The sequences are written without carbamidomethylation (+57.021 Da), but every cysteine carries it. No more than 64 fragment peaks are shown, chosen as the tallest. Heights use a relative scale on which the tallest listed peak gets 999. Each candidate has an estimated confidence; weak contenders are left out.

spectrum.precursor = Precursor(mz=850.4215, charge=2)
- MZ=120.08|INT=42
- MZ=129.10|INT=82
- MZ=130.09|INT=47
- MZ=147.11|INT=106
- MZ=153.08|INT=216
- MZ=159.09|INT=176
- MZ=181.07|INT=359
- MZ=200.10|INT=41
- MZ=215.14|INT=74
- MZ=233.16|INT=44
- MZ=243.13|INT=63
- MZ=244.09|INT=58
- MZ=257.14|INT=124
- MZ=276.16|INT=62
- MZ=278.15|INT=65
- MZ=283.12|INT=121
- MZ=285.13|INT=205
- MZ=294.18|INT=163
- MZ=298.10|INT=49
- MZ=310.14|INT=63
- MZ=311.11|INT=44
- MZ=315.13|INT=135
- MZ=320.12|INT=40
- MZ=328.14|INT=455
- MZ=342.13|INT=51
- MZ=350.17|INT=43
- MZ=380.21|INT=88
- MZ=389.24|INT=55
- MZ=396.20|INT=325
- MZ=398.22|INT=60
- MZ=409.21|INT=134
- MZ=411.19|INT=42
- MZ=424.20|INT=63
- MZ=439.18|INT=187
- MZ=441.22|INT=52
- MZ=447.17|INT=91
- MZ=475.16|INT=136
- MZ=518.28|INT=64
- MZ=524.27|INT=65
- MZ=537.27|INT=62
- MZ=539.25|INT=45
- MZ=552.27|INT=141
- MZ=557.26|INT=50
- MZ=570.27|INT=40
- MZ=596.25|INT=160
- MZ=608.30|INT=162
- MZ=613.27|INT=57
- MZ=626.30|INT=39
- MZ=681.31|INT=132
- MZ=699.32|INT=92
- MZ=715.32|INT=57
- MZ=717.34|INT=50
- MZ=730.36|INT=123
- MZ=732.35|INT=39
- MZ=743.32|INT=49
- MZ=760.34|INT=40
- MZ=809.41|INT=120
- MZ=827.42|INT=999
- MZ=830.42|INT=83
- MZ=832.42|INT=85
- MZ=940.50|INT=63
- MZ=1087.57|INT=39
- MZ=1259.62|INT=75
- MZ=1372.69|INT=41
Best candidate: (carb)-HFIGDFLPPDELEK
Confidence: 0.99
Elemental formula: C79H114N18O24; Precursor error: +1.8 ppm; Share of listed intensity explained: 54%; Protein: SURP and G-patch domain-containing protein 1 (SUGP1, Q8IWZ8); Residues: 523-536; Observed mass: 1698.828 Da; Order taken from the database: G4-D5, P9-D10
Ions assigned: imm F 120.08, y1-H2O 129.10, y1-NH3 130.09, y1 147.11, a1 153.08, b1 181.07, internal EL-CO 215.14, internal EL 243.13, y2 276.16, internal PPD 310.14, internal GDF 320.12, b2 328.14, internal PDE 342.13, y3 389.24, internal PPDE 439.18, b3 441.22, y4 518.28, internal PPDEL 552.27, b5 613.27, internal PPDELE 681.31, y6 730.36, a6 732.35, b6 760.34, y7-H2O 809.41, y7 827.42, y8 940.50, y9 1087.57, y11 1259.62, y12 1372.69

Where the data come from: The analysed material came from Homo sapiens. Recorded for this sample: clinical group: histologically normal; time: adult; material: CD4+ T cells; extract: basic reversed-phase peptide fractionation; method: basic reversed-phase fractionation, LTQ Orbitrap Elite; fraction: 09. The digest was prepared with trypsin. For these spectra the fragmentation method was HCD.